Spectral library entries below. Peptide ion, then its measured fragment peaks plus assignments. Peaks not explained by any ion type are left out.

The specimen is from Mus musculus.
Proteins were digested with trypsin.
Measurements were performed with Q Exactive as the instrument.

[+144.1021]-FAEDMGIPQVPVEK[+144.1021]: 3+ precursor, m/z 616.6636
145.1090 (12.2) "whole tag"
169.1340 (13.3) "internal VP-CO"
197.1290 (6.7) "internal VP"
198.1240 (12.2) "internal PQ-CO"
226.1190 (89.5) "internal PQ"
264.1830 (2.8) "a1"
291.2150 (47.2) "y1"
292.1780 (10.7) "b1"
308.6930 (13.8) "y4++"
325.1870 (19.6) "internal PQV"
326.1710 (2.3) "internal PVE"
363.2150 (6.8) "b2"
402.2470 (18.1) "y2-H2O"
420.2580 (49.2) "y2"
464.2630 (4.0) "a3"
492.2580 (16.4) "b3"
519.3270 (22.7) "y3"
589.2750 (4.7) "b4-H2O"
598.3680 (4.1) "y4-H2O"
607.2860 (61.0) "b4"
710.3320 (3.2) "a5"
715.4480 (15.2) "y5"
738.3270 (18.4) "b5"
777.3380 (3.5) "b6-H2O"
795.3480 (100.0) "b6"
826.4810 (3.0) "y6-NH3"
880.4370 (11.2) "a7"
908.4320 (21.8) "b7"
940.5610 (6.8) "y7"
Confidence: 0.99

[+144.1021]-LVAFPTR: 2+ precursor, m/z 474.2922
120.0810 (18.9) "Imm-F"
145.1080 (57.4) "whole tag"
158.0930 (17.0) "y1-NH3"
171.1130 (9.2) "internal VA"
175.1190 (89.5) "y1"
199.1080 (12.9) "internal PT"
230.1980 (18.9) "a1"
258.1930 (37.3) "b1"
259.1400 (11.5) "y2-NH3"
356.1930 (80.3) "y3-NH3"
357.2620 (18.0) "b2"
373.2190 (31.0) "y3"
428.3000 (48.8) "b3"
503.2610 (16.2) "y4-NH3"
520.2880 (23.8) "y4"
547.3730 (11.0) "a4"
575.3680 (18.4) "b4"
591.3250 (62.6) "y5"
690.3940 (100.0) "y6"
Confidence: 0.99